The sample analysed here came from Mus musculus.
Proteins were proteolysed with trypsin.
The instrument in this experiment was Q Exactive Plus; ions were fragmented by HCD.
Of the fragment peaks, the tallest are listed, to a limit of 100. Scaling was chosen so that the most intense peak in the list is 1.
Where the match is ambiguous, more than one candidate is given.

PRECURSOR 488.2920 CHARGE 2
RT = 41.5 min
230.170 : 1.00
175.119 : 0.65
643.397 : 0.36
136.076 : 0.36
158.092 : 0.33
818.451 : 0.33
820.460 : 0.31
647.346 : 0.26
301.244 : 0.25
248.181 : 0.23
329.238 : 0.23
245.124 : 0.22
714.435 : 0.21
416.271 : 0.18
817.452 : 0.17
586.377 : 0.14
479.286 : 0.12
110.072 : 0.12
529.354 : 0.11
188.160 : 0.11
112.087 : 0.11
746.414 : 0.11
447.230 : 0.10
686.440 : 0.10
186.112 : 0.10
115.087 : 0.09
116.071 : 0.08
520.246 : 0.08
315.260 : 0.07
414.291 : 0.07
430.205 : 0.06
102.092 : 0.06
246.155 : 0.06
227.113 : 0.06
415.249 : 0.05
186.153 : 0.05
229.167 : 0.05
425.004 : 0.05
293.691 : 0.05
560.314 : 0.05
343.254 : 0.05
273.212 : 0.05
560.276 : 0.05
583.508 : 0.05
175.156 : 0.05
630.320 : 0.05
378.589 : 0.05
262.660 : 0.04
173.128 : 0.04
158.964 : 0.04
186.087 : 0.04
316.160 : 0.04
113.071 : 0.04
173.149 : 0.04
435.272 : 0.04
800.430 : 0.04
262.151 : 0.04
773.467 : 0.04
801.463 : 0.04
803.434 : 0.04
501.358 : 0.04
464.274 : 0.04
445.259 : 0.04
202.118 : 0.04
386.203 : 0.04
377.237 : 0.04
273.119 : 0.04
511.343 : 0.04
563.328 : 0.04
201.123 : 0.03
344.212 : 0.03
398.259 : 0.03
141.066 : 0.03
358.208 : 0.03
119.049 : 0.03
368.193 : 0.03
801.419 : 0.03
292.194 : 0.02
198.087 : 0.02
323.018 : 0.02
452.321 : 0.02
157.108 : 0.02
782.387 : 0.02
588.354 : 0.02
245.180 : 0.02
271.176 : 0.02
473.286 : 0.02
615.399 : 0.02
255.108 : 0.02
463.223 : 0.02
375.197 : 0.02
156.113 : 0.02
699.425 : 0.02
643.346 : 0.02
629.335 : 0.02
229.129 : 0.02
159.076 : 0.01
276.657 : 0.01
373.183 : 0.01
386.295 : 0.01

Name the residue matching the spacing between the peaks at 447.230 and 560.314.
The gap is 113.084, which matches leucine or isoleucine (L/I), residue mass 113.084.

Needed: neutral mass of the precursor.
The expression (m/z − 1.00728) × 2 evaluates to 974.569 Da.

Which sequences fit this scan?
- [TMT6plex]-VSLGGASR 99%

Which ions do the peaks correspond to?
y(1) 175.119, y(2) 262.151, y(5) 447.230, y(6) 560.314, y(7) 647.346, b(1) 329.238, b(2) 416.271, b(3) 529.354, b(4) 586.377, b(5) 643.397, b(6) 714.435, b(7) 801.463, y(1)-H2O 157.108, y(1)-NH3 158.092, y(2)-NH3 245.124, y(3)-NH3 316.160, y(4)-NH3 373.183, y(5)-NH3 430.205, y(7)-H2O 629.335, y(7)-NH3 630.320, b(2)-H2O 398.259, b(3)-H2O 511.343, a(1) 301.244, a(3) 501.358, a(5) 615.399, a(6) 686.440, a(7) 773.467, parent-H2O 2+ 479.286, int GGA 186.087, int GGAS 273.119, R-NH3 immonium 112.087, cleaved tag 230.170

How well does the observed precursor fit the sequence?
The calculated m/z comes out at 488.2929, for an error of -1.8 ppm.